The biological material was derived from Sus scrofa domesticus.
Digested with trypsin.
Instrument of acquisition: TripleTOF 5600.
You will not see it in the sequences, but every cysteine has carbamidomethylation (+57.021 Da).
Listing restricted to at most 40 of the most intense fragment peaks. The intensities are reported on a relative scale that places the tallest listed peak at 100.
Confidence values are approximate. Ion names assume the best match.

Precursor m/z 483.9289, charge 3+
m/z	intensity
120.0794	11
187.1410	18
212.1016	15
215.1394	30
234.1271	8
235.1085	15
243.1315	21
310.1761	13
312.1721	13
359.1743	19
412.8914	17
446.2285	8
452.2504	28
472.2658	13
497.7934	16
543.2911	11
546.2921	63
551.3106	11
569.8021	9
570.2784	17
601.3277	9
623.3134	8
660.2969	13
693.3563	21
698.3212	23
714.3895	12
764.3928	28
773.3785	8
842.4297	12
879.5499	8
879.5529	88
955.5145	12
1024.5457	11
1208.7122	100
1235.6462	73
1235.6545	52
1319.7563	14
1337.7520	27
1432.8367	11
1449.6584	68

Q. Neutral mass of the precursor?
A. 1448.765 Da, found by subtracting 1.00728 from the m/z and multiplying the difference by 3.

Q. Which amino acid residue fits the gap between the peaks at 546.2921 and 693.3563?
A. Delta = 147.0642; match: phenylalanine (F) (residue mass 147.0684).

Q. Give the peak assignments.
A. 120.0794 -> immonium F, 187.1410 -> a(2), 215.1394 -> b(2), 312.1721 -> y(2), 543.2911 -> PNFLA internal, 546.2921 -> y(4), 569.8021 -> b(10)^2+, 693.3563 -> y(5), 764.3928 -> y(6), 1024.5457 -> y(8), 1235.6462 -> y(10)

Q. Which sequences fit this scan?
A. LTPNFLAFPHHR
Confidence: firm, 99%

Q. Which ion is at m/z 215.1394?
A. The peak at m/z 215.1394 is b(2): the first 2 residues (LT), charge 1+.

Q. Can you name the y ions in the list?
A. y2, y4, y5, y6, y8 and y10.

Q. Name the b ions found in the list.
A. b2 and b10.